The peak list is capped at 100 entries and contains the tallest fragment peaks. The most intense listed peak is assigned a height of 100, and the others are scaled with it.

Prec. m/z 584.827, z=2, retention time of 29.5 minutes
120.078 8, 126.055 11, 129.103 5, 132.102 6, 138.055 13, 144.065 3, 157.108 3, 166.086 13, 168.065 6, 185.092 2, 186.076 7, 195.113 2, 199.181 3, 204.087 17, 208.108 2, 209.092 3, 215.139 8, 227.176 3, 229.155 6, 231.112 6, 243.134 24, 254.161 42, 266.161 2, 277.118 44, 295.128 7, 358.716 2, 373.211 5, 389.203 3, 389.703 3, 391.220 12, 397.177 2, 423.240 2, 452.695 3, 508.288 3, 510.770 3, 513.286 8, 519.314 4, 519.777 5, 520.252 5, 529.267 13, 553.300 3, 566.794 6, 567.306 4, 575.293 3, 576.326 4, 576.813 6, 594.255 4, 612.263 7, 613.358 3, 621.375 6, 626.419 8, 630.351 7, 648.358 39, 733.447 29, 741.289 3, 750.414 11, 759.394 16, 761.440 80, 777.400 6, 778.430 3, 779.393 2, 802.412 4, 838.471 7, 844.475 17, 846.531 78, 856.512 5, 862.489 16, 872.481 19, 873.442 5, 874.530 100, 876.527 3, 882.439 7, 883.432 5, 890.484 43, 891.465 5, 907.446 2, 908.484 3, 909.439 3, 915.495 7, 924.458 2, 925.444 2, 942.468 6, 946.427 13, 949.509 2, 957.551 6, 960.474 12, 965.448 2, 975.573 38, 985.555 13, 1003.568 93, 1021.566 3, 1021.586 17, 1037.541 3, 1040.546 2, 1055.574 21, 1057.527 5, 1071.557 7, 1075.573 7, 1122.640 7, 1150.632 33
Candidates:
  RPHKEILEF: 99%
Elemental formula: C54H85N15O14; Bonds covered: 7 of 8; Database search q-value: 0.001; From protein: Dedicator of cytokinesis protein 8 (DOCK8, Q8NF50)
Labelled peaks: 166.086 y1 +F; 295.128 y2 +E; 778.430 y6; 915.495 y7 +H; 254.161 b2 +RP; 391.220 b3 +H; 519.314 b4 +K; 648.358 b5 +E; 761.440 b6 +I; 874.530 b7 +L; 1003.568 b8 +E; 277.118 y2-H2O; 373.211 b3-H2O; 630.351 b5-H2O; 856.512 b7-H2O; 985.555 b8-H2O; 733.447 a6; 846.531 a7; 975.573 a8; 199.181 int. IL-CO; 215.139 int. EI-CO; 227.176 int. IL; 243.134 int. EI; 266.161 int. HK; 508.288 int. HKEI; 120.078 imm(F)

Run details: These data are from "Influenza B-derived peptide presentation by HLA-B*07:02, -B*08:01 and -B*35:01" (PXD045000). Sample source (organism): Homo sapiens. The peptides were analyzed without enzymatic digestion. The instrument used was Q Exactive.